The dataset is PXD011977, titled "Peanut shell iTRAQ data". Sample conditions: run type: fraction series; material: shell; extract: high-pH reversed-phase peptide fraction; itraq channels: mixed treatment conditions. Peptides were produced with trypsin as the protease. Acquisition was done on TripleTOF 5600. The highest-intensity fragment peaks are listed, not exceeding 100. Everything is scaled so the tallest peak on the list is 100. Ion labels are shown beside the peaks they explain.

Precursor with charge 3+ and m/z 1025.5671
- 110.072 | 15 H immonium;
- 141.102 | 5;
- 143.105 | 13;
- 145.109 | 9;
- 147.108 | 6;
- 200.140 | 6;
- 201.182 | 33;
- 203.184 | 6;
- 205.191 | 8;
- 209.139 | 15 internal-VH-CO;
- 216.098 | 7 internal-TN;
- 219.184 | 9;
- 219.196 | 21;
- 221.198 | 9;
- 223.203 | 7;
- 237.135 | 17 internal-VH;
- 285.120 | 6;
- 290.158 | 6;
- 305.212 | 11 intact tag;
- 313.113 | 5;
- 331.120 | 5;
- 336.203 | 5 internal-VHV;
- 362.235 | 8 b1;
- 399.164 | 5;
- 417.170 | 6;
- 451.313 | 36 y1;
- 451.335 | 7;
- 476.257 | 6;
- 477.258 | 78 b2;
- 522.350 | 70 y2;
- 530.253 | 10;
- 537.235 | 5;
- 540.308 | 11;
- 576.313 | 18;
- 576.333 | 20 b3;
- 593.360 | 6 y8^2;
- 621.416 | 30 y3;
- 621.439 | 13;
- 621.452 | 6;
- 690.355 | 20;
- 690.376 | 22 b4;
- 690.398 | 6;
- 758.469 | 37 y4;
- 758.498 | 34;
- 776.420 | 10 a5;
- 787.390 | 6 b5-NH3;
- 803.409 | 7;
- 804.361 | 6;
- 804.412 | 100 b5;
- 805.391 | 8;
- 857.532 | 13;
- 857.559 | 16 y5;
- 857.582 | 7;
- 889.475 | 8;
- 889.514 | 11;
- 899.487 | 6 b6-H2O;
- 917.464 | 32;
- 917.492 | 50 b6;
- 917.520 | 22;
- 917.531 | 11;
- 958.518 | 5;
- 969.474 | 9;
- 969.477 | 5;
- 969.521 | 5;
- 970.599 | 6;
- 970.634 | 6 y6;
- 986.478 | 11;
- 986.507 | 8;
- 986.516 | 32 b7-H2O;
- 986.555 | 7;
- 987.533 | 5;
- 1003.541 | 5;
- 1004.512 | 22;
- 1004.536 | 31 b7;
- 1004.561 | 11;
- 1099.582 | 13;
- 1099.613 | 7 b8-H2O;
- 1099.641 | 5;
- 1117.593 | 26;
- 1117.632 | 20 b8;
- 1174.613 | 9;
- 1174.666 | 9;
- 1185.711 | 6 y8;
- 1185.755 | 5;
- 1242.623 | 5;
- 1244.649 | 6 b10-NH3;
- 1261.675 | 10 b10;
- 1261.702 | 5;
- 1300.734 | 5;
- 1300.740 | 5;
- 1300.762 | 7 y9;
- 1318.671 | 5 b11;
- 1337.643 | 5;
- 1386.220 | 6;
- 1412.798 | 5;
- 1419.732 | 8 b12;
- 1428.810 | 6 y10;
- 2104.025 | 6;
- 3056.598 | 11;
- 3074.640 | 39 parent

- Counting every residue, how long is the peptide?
  24 amino acid residues.

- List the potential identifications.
  (itraq8)-GDVNNISIGSGTNIQDNTLVHVAK(itraq8) (confidence 0.99)

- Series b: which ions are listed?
  b1, b2, b3, b4, b5, b6, b7, b8, b10, b11 and b12.